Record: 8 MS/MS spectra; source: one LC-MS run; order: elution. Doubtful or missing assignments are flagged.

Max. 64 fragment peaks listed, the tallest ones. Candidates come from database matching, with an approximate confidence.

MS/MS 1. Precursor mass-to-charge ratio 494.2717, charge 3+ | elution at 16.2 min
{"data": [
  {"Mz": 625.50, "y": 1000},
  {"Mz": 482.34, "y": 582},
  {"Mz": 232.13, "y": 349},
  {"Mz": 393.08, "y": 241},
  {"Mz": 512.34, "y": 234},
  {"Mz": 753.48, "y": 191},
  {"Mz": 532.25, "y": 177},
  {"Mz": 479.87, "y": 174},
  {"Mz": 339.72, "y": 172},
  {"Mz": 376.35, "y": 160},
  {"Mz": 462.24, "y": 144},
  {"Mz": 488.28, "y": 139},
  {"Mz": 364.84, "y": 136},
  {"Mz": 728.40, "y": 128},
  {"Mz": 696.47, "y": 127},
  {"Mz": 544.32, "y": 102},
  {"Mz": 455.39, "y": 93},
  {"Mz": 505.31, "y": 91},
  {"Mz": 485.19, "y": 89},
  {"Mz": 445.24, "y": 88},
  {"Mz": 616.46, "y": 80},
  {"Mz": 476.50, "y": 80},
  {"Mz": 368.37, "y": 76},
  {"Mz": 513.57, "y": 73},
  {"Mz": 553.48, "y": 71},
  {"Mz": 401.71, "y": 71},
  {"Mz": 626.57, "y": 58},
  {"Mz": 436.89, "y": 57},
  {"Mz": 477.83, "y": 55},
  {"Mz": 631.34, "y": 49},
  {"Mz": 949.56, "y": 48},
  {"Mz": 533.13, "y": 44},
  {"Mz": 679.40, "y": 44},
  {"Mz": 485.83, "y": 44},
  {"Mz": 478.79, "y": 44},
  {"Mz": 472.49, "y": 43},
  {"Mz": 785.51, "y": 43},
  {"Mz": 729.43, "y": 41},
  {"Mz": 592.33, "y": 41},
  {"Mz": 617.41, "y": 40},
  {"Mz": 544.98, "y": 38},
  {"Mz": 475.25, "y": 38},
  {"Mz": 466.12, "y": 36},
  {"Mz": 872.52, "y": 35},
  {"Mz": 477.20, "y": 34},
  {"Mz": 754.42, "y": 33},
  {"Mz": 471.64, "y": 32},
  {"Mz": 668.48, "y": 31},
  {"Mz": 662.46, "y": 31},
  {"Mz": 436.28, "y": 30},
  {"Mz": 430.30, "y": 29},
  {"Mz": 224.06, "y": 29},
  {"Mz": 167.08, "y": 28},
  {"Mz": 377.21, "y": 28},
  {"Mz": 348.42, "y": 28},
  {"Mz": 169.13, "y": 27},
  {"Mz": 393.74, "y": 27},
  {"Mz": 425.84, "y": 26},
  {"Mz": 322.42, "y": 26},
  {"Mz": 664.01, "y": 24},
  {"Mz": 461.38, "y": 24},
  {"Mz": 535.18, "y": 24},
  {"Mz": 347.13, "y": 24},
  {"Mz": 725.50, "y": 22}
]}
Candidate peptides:
#1 (tmt)-NQATSASSEK(tmt)	90%
Error: -0.1 ppm
Identified fragments:
- 376.35: y1
- 377.21: y1 iso1
- 445.24: b7++
- 455.39: b2-NH3
- 479.87: b8-H2O++
- 505.31: y2 or y8++
- 544.32: b9-H2O++
- 592.33: y3
- 679.40: y4

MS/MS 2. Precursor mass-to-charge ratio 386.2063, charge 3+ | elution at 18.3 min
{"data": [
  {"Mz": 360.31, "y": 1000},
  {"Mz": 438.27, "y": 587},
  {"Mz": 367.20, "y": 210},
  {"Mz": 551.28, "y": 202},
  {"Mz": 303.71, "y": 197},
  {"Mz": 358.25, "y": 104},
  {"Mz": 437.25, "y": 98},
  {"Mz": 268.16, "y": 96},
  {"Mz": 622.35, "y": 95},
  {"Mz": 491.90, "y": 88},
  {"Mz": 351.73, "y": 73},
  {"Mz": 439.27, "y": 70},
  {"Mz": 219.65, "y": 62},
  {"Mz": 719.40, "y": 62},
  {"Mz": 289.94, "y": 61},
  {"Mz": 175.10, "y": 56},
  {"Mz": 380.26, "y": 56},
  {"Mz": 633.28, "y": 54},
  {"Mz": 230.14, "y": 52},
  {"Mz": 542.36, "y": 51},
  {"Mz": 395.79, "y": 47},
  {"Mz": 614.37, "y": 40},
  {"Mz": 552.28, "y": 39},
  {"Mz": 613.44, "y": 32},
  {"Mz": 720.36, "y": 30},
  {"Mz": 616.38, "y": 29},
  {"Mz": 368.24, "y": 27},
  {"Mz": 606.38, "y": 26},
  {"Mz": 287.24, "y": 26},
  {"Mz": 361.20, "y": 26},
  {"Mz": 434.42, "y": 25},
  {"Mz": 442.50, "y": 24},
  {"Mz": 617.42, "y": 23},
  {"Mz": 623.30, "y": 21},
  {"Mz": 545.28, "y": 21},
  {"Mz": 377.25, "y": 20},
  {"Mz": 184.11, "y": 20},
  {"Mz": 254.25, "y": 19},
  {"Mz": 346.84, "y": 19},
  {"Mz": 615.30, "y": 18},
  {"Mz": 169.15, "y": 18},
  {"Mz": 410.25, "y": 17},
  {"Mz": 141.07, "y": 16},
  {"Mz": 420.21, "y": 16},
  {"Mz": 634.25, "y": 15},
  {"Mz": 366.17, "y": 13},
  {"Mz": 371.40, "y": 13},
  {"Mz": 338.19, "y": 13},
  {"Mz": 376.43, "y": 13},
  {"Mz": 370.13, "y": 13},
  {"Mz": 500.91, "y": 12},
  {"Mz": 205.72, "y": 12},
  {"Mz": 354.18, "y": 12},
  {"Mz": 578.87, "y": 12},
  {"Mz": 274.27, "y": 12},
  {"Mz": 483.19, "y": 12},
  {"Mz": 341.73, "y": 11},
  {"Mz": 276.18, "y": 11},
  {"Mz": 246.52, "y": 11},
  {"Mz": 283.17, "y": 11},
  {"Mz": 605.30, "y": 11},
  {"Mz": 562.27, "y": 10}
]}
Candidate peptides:
#1 (tmt)-HAPANFDR	99%
Error: -1.5 ppm
Identified fragments:
- 175.10: y1
- 184.11: b1++
- 268.16: b3++
- 303.71: b4++
- 360.31: y6++
- 367.20: b1
- 368.24: b1 iso1
- 395.79: y7++
- 434.42: b6++
- 437.25: y3
- 438.27: b2
- 439.27: b2 iso1
- 491.90: b7++
- 551.28: y4
- 552.28: y4 iso1
- 606.38: b4
- 622.35: y5
- 623.30: y5 iso1
- 719.40: y6

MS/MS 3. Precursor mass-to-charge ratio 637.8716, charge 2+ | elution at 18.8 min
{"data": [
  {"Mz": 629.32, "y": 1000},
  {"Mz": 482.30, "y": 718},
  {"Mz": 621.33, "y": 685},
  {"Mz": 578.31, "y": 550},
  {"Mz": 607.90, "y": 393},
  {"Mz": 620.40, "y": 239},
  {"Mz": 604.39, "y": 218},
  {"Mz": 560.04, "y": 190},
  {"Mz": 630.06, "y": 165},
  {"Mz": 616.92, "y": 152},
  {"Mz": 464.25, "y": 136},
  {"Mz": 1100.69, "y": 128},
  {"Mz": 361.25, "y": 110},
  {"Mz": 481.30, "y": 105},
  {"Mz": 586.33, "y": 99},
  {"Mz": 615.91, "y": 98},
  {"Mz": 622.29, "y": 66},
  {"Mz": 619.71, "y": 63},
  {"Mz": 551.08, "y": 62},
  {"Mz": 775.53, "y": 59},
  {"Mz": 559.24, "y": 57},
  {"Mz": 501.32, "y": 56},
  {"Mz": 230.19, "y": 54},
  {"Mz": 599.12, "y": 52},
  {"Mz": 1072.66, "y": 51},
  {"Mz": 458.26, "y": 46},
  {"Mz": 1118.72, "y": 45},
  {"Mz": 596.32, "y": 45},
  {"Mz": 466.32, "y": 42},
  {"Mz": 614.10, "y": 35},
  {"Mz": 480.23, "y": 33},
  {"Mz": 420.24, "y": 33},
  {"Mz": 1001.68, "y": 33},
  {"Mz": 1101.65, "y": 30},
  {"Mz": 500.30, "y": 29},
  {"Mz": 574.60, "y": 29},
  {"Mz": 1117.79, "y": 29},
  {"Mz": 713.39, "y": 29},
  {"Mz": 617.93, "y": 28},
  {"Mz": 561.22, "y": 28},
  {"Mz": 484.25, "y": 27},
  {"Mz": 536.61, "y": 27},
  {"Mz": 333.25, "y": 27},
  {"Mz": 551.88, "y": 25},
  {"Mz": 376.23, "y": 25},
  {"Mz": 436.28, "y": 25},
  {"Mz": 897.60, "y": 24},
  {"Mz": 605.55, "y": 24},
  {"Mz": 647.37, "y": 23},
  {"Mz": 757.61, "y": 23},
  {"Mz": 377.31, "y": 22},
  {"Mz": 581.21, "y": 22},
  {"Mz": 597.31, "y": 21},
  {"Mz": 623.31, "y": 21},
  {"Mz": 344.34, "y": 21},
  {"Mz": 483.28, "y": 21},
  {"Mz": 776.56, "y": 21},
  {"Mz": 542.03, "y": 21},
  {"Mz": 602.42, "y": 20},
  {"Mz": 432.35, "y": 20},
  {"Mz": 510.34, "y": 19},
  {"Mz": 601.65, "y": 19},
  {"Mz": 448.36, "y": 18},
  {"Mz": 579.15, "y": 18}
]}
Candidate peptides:
#1 (tmt)-NRETIASVR	98%
Error: -1.5 ppm
Identified fragments:
- 361.25: y3
- 432.35: y4
- 466.32: y8++
- 482.30: b2-H2O
- 500.30: b2
- 713.39: b4-NH3
- 775.53: y7
- 776.56: y7 iso1
- 897.60: b6-NH3
- 1001.68: b7
- 1072.66: a8
- 1100.69: b8
- 1101.65: b8 iso1

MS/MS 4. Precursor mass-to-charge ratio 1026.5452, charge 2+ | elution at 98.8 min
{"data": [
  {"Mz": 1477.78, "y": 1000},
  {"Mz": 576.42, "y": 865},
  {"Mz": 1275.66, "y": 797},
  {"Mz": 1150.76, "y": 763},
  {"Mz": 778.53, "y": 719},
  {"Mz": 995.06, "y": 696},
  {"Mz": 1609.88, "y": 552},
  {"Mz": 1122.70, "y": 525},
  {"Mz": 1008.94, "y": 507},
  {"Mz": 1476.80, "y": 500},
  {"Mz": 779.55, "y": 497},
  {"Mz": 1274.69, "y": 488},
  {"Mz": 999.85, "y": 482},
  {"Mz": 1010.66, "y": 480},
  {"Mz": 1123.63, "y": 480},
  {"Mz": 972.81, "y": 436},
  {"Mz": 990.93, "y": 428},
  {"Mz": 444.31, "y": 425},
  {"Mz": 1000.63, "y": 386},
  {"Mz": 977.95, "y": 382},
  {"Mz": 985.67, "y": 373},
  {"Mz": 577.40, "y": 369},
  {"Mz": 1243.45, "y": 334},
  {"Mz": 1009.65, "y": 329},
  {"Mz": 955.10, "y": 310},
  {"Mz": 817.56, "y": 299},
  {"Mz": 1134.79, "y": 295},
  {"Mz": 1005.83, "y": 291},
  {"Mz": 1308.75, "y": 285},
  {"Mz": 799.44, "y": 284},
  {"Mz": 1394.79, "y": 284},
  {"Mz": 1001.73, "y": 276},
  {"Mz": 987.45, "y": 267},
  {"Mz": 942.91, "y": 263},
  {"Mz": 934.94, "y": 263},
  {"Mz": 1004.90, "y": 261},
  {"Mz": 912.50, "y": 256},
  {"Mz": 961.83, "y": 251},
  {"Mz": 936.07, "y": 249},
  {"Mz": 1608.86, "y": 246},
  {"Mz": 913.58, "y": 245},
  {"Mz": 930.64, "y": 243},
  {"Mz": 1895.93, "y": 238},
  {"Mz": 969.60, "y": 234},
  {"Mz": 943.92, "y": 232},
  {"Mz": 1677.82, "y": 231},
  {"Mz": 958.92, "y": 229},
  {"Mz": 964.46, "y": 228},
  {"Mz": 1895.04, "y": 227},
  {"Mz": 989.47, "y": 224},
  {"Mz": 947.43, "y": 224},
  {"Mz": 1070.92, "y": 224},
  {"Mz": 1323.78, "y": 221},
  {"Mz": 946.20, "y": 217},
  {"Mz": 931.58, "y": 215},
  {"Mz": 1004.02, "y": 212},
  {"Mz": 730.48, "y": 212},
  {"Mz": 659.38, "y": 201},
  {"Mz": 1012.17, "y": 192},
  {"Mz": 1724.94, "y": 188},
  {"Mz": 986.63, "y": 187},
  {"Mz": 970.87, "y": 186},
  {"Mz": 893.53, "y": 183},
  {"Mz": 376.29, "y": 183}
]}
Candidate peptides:
#1 (tmt)-VDSQASITQDSDSIK(tmt)	99%
Error: -1.4 ppm
Identified fragments:
- 376.29: y1
- 444.31: b2
- 576.42: y3
- 577.40: y3 iso1
- 659.38: b4
- 730.48: b5
- 778.53: y5
- 799.44: b6-H2O
- 817.56: b6
- 893.53: y6
- 912.50: b7-H2O
- 930.64: b7
- 1122.70: y8
- 1274.69: b10
- 1476.80: b12
- 1608.86: y13

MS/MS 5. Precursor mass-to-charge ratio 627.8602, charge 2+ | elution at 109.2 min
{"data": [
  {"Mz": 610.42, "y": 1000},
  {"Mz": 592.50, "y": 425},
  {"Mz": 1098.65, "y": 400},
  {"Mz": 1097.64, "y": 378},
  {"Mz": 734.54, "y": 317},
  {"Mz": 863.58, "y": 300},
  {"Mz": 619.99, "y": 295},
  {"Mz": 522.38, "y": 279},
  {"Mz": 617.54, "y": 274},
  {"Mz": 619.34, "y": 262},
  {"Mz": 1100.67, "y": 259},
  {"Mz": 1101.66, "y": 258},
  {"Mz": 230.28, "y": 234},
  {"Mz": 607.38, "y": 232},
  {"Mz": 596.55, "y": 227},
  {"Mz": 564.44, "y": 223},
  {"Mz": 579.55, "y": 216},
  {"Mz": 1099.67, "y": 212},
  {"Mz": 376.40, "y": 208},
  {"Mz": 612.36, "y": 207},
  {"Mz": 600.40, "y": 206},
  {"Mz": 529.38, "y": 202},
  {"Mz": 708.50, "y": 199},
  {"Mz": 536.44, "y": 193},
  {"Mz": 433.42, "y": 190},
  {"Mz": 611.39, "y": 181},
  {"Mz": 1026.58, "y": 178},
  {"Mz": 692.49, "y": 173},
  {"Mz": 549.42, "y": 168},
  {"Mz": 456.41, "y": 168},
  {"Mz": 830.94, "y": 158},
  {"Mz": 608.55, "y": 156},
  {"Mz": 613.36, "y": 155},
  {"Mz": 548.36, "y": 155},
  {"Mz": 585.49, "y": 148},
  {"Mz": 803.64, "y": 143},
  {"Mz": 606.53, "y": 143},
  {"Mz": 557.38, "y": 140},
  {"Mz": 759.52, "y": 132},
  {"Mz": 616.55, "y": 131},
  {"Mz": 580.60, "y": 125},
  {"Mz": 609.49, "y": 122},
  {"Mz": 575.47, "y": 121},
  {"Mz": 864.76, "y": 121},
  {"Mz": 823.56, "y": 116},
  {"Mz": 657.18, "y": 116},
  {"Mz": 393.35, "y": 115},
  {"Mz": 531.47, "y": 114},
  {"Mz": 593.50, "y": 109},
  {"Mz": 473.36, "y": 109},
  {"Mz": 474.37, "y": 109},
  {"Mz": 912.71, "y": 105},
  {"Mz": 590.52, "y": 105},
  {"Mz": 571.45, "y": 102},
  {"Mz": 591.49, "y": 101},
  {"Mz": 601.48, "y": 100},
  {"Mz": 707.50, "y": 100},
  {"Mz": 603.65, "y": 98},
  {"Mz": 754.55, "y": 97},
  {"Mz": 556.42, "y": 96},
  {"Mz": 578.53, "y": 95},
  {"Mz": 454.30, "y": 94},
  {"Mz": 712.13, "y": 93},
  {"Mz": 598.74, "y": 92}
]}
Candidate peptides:
#1 (tmt)-NGFPLPQPR	50%
Identified fragments:
- 456.41: y8++
- 548.36: b3
- 610.42: y5
- 611.39: y5 iso1
- 707.50: y6

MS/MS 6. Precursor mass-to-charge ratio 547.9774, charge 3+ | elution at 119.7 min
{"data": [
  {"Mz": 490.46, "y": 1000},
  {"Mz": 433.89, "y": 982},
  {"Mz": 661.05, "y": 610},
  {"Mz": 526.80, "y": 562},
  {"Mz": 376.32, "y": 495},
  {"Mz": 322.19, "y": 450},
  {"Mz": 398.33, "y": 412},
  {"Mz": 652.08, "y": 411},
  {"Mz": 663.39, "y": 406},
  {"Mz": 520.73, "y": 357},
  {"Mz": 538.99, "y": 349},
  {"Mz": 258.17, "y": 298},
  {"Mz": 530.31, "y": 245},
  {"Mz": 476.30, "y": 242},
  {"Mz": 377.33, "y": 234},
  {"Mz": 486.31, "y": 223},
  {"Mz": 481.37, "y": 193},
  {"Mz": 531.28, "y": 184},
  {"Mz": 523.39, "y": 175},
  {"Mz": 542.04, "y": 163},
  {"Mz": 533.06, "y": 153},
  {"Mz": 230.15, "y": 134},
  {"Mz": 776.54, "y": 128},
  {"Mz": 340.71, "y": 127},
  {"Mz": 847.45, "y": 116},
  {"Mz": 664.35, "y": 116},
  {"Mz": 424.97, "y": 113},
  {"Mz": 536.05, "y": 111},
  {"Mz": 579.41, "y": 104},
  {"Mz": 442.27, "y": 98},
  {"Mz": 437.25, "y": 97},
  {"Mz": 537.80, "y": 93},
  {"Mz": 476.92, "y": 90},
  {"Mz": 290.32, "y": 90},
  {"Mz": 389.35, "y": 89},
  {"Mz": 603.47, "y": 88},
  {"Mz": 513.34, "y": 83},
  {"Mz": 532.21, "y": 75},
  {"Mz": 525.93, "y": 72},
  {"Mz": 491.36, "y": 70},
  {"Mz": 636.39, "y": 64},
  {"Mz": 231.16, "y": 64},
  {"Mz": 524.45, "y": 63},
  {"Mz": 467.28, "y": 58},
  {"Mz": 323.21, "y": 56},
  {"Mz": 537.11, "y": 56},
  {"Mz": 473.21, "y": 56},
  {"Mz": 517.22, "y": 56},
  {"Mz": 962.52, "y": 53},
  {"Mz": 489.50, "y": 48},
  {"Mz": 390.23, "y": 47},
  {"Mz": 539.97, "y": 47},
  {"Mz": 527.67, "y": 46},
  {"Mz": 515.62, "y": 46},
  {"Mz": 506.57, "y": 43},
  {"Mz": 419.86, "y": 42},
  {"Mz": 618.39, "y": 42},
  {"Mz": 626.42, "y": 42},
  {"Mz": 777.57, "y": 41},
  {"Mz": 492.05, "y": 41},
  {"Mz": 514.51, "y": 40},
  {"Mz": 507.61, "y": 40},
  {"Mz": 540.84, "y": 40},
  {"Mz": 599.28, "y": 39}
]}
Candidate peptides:
#1 (tmt)-IVHTDALIIDM(ox)R	99%
Error: -1.2 ppm
Identified fragments:
- 290.32: b3++
- 322.19: y2
- 340.71: b4++
- 398.33: b5++
- 433.89: b6++
- 437.25: y3
- 442.27: b2
- 490.46: b7++
- 523.39: y9-H2O++
- 542.04: prec-H2O+++
- 579.41: b3
- 603.47: b9++
- 652.08: b10-H2O++
- 661.05: b10++
- 663.39: y5
- 664.35: y5 iso1
- 776.54: y6
- 847.45: y7
- 962.52: y8

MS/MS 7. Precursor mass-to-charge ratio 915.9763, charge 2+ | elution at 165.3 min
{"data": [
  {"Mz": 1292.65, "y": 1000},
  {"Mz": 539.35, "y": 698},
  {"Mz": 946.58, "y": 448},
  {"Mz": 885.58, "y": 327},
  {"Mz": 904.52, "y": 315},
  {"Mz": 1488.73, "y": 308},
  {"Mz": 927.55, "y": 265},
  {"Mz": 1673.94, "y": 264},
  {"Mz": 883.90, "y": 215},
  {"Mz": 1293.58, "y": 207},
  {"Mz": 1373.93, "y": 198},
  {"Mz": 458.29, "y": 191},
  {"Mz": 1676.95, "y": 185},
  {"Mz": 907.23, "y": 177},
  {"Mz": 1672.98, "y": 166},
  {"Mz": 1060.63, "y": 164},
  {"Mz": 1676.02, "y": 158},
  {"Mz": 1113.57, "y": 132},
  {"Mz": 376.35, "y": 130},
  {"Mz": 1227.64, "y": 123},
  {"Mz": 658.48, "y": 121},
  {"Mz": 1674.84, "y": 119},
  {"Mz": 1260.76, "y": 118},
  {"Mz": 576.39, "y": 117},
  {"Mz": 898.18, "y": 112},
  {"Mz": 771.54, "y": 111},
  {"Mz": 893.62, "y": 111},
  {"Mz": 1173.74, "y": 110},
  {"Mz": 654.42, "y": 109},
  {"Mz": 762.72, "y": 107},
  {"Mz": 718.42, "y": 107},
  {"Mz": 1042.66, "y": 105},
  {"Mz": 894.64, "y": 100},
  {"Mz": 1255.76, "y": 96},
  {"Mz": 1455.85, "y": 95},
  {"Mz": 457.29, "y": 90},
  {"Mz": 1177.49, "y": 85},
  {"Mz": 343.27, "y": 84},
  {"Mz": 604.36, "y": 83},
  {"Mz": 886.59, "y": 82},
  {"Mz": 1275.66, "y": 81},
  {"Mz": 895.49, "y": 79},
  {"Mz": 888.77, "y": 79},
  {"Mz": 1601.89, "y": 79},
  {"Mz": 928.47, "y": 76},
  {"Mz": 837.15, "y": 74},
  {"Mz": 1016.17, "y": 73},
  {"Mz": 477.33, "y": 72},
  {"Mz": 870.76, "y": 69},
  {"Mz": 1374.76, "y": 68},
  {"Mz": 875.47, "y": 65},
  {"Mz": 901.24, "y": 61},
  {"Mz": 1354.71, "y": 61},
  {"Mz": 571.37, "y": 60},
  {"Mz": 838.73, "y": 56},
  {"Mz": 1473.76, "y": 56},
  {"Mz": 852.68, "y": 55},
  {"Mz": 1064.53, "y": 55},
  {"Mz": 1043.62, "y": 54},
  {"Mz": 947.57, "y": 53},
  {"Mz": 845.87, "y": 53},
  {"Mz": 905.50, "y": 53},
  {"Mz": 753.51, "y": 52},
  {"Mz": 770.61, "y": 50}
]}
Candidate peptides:
#1 (tmt)-LNFNADC(cam)LDYK(tmt)	99%
Error: -0.4 ppm
Identified fragments:
- 343.27: b1
- 376.35: y1
- 457.29: b2
- 539.35: y2
- 576.39: a3
- 604.36: b3
- 654.42: y3
- 718.42: b4
- 771.54: b5-H2O
- 904.52: b6
- 905.50: b6 iso1
- 907.23: prec-H2O++
- 927.55: y5
- 928.47: y5 iso1
- 1042.66: y6
- 1043.62: y6 iso1
- 1064.53: b7
- 1113.57: y7
- 1177.49: b8
- 1227.64: y8
- 1275.66: b9-NH3
- 1292.65: b9
- 1293.58: b9 iso1
- 1455.85: b10
- 1488.73: y10

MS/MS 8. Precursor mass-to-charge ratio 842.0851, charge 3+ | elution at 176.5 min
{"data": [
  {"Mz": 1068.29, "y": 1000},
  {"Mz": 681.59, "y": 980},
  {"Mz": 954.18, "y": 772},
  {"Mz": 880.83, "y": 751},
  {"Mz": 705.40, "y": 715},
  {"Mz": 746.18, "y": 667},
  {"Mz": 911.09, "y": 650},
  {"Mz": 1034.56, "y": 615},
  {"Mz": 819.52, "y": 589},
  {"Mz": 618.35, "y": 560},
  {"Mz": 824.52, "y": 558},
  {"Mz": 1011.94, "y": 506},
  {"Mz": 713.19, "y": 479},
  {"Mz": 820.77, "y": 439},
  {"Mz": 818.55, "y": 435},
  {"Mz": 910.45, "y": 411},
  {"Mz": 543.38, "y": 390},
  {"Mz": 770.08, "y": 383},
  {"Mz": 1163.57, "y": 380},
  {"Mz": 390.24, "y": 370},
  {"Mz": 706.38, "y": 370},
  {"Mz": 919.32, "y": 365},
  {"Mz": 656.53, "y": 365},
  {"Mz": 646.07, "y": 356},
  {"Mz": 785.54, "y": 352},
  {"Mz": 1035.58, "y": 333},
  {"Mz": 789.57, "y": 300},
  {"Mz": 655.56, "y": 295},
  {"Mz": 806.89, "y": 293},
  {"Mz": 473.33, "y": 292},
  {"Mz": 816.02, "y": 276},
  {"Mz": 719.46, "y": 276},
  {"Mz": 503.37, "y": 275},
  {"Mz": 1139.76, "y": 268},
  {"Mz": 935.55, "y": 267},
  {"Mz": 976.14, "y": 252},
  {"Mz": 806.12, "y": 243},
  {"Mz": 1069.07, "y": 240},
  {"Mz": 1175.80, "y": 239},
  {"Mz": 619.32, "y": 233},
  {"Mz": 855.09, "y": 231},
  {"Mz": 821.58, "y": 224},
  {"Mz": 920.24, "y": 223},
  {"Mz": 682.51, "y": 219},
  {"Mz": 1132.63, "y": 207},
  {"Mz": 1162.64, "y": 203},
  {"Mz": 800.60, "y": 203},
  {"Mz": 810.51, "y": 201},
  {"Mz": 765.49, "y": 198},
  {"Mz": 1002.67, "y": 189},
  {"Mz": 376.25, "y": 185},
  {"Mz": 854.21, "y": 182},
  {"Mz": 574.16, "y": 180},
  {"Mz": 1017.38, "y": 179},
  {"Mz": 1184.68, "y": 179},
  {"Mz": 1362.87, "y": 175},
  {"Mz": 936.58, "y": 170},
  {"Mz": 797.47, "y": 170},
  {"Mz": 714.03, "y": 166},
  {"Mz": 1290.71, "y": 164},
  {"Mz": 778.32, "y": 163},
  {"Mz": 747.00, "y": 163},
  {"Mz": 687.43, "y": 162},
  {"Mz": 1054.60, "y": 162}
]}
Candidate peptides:
#1 (tmt)-VAM(ox)TASEVQQAESEISDIQSR	99%
Error: +0.4 ppm
Identified fragments:
- 390.24: y3
- 503.37: y4
- 618.35: y5
- 619.32: y5 iso1
- 646.07: b10++
- 681.59: b11++
- 687.43: y6-H2O
- 705.40: y6
- 706.38: y6 iso1
- 719.46: b5
- 746.18: y13++ or b12++
- 789.57: b13++
- 818.55: y7
- 854.21: b14++
- 910.45: b15++
- 935.55: b7
- 936.58: b7 iso1
- 954.18: b16++
- 1002.67: b17-H2O++
- 1011.94: b17++
- 1034.56: y9 or b8
- 1068.29: b18++
- 1162.64: b9
- 1163.57: y10
- 1175.80: b20++
- 1290.71: b10

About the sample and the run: Organism of origin: Mus musculus. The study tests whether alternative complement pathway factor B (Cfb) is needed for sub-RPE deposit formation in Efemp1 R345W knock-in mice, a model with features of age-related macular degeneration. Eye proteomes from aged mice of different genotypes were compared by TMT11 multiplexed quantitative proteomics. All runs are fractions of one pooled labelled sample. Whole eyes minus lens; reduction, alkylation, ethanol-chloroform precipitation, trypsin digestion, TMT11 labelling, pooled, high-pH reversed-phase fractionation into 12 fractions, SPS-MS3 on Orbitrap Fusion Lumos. The protein sample was treated with trypsin for digestion. Fragmentation: CID; instrument: Orbitrap Fusion Lumos. Fragment tolerance: 0.5 m/z.